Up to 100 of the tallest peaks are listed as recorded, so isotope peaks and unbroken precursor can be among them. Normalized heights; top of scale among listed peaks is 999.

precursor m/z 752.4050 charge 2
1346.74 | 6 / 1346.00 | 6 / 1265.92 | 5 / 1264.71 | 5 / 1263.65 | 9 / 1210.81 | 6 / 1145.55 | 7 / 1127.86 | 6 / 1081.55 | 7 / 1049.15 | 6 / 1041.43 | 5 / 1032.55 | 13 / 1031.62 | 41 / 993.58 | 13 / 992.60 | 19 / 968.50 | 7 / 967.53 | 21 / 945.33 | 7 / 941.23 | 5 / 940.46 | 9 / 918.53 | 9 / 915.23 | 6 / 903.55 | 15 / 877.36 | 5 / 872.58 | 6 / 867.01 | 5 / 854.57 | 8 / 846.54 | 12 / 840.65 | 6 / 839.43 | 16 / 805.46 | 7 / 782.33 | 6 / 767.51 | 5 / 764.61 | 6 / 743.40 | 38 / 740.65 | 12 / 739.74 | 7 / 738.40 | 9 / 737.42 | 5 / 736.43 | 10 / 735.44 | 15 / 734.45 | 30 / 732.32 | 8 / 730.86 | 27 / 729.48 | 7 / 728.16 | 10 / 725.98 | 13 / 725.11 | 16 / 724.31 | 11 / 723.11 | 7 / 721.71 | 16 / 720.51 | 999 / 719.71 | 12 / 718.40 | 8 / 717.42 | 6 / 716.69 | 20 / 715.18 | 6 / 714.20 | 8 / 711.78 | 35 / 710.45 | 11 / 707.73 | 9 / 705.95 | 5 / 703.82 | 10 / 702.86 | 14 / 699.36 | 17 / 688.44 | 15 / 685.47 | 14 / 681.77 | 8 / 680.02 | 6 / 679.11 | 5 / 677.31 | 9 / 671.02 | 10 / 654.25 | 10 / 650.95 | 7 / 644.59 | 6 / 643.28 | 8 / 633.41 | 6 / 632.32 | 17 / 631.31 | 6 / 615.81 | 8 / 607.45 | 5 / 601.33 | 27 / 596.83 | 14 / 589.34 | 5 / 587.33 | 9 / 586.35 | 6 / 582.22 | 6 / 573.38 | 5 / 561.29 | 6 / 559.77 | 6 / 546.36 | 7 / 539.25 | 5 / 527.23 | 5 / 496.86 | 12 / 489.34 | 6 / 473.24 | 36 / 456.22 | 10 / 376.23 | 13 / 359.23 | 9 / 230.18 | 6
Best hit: [TMT6plex]-ELEGM[Oxidation]LLPSNR
Match confidence: fairly high
Formula: C61[13C]4H111N16[15N]O21S
Theoretical neutral mass: 1502.7966 Da
Matched intensity: 7%
Bond coverage: 2 of 10
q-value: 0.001
Peak identities:
- b7+, 1031.62
- parent-H2O++, 743.40
- y4+, 473.24
- b3+, 601.33

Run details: Species: Mus musculus. The protease here was trypsin. Mass spectrometer Orbitrap Fusion Lumos, fragmentation CID. Fragment masses are of low resolution, good to about 0.5 m/z.